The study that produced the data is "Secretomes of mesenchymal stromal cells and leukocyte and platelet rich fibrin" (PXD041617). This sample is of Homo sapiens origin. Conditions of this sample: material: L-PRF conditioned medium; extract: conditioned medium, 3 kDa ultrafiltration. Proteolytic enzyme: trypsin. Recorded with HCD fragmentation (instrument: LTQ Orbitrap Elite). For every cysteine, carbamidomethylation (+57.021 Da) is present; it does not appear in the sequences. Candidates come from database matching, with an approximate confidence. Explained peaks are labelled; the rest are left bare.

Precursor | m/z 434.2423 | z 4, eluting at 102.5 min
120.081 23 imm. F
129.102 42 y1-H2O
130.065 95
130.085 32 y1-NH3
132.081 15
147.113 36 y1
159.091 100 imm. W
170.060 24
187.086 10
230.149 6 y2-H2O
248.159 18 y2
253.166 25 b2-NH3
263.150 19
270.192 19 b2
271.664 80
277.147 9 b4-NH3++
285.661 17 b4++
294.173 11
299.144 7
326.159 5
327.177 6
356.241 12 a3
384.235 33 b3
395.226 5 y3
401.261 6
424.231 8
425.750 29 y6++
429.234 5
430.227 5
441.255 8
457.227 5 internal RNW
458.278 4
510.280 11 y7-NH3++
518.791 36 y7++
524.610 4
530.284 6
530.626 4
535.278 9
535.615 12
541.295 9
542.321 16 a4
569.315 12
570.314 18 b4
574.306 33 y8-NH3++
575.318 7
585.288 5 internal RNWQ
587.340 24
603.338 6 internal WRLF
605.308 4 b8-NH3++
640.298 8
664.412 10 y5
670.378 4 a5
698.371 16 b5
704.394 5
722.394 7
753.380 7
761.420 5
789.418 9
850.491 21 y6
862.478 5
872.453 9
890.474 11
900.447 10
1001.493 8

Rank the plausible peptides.
LRNWQWWRLFTK
Estimated probability: 99%

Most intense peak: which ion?
m/z 159.091 corresponds to imm. W, i.e. the immonium ion of tryptophan.